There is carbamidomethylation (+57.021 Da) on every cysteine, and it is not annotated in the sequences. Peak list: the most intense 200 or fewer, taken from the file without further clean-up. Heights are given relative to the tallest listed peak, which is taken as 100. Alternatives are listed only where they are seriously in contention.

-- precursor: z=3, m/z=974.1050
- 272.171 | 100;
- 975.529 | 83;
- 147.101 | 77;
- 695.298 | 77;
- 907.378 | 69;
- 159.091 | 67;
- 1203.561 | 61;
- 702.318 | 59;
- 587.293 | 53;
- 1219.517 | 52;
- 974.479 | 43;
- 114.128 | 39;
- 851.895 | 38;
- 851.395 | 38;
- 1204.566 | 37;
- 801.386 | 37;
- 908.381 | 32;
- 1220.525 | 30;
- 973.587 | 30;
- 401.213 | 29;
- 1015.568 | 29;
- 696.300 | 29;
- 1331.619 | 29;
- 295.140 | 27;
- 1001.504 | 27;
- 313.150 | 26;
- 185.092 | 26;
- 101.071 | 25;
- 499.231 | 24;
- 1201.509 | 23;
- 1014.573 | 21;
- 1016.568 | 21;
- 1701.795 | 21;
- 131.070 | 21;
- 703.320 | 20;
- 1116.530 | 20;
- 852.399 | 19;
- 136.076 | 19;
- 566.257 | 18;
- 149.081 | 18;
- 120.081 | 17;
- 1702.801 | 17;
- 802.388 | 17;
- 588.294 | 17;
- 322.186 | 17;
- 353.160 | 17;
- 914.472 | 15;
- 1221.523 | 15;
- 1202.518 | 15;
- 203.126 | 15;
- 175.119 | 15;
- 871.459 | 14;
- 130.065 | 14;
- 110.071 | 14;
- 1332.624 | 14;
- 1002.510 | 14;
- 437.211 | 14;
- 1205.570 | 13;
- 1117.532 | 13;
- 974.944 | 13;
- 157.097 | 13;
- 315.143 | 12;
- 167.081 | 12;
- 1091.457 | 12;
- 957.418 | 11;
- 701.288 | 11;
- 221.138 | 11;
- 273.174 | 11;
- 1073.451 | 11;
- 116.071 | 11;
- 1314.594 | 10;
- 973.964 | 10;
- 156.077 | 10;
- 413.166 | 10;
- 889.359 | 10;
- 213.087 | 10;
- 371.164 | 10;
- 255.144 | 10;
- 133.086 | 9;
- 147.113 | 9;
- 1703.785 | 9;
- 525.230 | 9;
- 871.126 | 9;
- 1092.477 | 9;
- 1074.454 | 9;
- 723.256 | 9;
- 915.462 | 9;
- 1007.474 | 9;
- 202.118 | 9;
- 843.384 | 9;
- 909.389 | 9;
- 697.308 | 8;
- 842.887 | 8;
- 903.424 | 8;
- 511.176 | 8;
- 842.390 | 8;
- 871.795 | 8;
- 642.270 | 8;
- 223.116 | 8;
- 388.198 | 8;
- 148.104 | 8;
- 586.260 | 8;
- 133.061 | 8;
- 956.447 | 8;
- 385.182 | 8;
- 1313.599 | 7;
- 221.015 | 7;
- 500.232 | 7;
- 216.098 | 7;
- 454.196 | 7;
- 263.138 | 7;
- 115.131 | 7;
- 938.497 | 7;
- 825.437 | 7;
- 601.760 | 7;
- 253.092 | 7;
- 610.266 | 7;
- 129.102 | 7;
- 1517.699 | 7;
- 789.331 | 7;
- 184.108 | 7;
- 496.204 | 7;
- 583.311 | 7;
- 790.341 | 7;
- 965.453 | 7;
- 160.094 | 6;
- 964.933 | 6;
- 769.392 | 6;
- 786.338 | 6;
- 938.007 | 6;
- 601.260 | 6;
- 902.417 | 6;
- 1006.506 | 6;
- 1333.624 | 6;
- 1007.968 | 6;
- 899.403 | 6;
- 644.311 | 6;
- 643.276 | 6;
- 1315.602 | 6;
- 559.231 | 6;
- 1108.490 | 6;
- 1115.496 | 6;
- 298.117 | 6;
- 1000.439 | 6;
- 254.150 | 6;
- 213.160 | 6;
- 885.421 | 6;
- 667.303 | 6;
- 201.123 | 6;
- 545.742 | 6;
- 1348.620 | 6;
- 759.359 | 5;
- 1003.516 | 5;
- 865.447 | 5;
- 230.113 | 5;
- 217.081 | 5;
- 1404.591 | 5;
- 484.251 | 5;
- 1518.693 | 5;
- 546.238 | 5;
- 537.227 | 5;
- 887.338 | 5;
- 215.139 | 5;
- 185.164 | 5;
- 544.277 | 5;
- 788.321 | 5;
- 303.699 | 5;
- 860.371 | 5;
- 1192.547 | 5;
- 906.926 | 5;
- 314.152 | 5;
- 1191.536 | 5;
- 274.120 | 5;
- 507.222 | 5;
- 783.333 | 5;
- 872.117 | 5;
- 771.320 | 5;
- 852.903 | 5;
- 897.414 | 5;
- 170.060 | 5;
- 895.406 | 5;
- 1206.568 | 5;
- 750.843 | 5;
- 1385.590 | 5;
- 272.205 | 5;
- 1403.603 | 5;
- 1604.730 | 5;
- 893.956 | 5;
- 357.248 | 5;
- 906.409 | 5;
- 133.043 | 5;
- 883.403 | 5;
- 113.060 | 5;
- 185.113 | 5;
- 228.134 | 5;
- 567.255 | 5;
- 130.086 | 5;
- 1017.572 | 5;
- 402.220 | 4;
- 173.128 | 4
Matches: {"ALHDEEPDPSQPSWQSDSLVDWEPR": "secure"}
Modified residues: none | Chemical formula: C127H182N34O46 | Precursor mass error: -0.5 ppm | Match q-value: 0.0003 | Measured neutral mass: 2919.293 Da | Order not shown by the fragments: A1-H3, P7-D8, P9-S10
Assignments:
  272.171 y2
  695.298 b6
  907.378 b8
  159.091 immonium W
  1203.561 y10
  702.318 y5
  587.293 y4
  1219.517 b11
  851.895 y14++ isotope
  851.395 y14++
  1204.566 y10 isotope
  801.386 y6
  908.381 b8 isotope
  1220.525 b11 isotope
  401.213 y3
  696.300 b6 isotope
  1331.619 y11
  295.140 internal PSQ-H2O
  1001.504 y8
  313.150 internal PSQ
  185.092 internal PS
  101.071 immonium Q
  499.231 internal QPSW
  1201.509 b11-H2O
  1701.795 y14
  703.320 y5 isotope
  1116.530 y9
  852.399 y14++ 2nd isotope
  566.257 b5
  1702.801 y14 isotope
  802.388 y6 isotope
  588.294 y4 isotope
  322.186 b3
  914.472 y7
  1221.523 b11 2nd isotope
  1202.518 b11-H2O isotope
  175.119 y1
  110.071 immonium H
  1332.624 y11 isotope
  1002.510 y8 isotope
  437.211 b4
  1205.570 y10 2nd isotope
  1117.532 y9 isotope
  157.097 internal PS-CO
  315.143 internal WQ
  167.081 internal PS-H2O
  1091.457 b10
  701.288 internal PSWQSD
  273.174 y2 isotope
  1073.451 b10-H2O
  1314.594 y11-NH3
  889.359 b8-H2O
  213.087 internal PD
  255.144 y2-NH3
  525.230 internal PDPSQ
  1074.454 b10-H2O isotope
  1007.474 y17++
  843.384 y14-H2O++ 2nd isotope
  909.389 b8 2nd isotope
  697.308 b6 2nd isotope
  842.887 y14-H2O++ isotope
  511.176 internal HDEE
  842.390 y14-H2O++
  586.260 internal PSWQS
  1313.599 y11-H2O
  500.232 internal QPSW isotope
  216.098 internal SQ
  454.196 b8++
  601.760 b11-H2O++ isotope
  253.092 internal HD
  610.266 b11++
  1517.699 y12
  160.094 immonium W isotope
  786.338 b14-H2O++
  601.260 b11-H2O++
  1333.624 y11 2nd isotope
  1007.968 y17++ isotope
  1315.602 y11-NH3 isotope
  213.160 internal LV
  667.303 a6
  201.123 internal SL
  759.359 y12++
  1003.516 y8 2nd isotope
  1518.693 y12 isotope
  537.227 b10-H2O++
  185.164 internal LV-CO
  314.152 internal PSQ isotope
  274.120 internal SW
  852.903 y14++ 3rd isotope
  1206.568 y10 3rd isotope
  750.843 y12-NH3++
  1385.590 b13-H2O
  1403.603 b13
  1604.730 y13
  567.255 b5 isotope
  402.220 y3 isotope
  173.128 internal SL-CO

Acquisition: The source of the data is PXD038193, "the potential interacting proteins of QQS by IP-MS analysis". The sample originates from Arabidopsis thaliana. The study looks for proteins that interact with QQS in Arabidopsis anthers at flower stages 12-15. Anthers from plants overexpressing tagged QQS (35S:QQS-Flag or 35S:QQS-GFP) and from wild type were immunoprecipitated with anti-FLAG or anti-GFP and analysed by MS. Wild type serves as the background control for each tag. Anthers at flower stages 12-15 were collected; proteins were immunoprecipitated via the FLAG or GFP tag and analysed by LC-MS/MS on an LTQ instrument. Enzyme used for proteolysis: trypsin. Instrument = LTQ; fragmentation = HCD.